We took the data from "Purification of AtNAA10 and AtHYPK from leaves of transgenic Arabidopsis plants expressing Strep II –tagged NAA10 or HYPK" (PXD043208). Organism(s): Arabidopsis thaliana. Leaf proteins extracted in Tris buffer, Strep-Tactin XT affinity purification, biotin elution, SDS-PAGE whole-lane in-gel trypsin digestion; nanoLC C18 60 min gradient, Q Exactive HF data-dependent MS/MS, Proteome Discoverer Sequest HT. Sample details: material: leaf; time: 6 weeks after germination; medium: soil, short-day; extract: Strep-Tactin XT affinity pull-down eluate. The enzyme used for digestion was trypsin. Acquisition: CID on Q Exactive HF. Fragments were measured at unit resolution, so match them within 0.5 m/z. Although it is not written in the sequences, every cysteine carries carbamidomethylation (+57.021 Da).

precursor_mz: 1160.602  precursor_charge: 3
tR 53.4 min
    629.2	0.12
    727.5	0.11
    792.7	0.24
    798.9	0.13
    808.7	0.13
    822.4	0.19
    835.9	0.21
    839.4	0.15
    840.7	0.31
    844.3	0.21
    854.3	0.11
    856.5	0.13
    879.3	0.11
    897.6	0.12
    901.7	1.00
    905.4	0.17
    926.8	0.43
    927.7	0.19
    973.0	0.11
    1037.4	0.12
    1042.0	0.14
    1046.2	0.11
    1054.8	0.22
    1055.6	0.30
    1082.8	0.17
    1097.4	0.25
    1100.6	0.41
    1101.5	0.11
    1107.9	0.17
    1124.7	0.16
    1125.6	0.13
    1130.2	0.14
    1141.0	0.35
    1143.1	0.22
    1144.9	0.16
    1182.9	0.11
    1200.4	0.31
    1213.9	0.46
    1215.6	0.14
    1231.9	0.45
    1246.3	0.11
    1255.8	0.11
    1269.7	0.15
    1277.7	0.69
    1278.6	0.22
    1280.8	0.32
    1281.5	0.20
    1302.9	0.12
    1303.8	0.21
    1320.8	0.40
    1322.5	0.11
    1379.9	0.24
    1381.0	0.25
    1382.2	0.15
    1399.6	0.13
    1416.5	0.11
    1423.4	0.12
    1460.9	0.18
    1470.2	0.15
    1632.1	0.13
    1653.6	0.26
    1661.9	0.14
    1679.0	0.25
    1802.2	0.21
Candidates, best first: {"TSSSSADRPQTLANKAADQ(+0.98)GLVILQSPTVGYFR": 0.45, "TSSSSADRPQ(+0.98)TLANKAADQGLVILQSPTVGYFR": 0.30, "TSSSSADRPQTLAN(+0.98)KAADQGLVILQSPTVGYFR": 0.05}
These differ only in where the modification sits.
Peak annotations, taking the likeliest candidate: 792.7 b8 | 808.7 b16++ | 844.3 b17++ | 901.7 b18++ | 926.8 y8 | 927.7 y8 iso1 | 1054.8 y9 | 1100.6 b22++ or b11-H2O | 1213.9 b24++ | 1231.9 b12 | 1277.7 b25++ | 1280.8 y11 | 1302.9 b13 | 1379.9 y12 | 1381.0 y12 iso1 | 1470.2 b29++ | 1653.6 b32++ | 1679.0 y15 | 1802.2 b18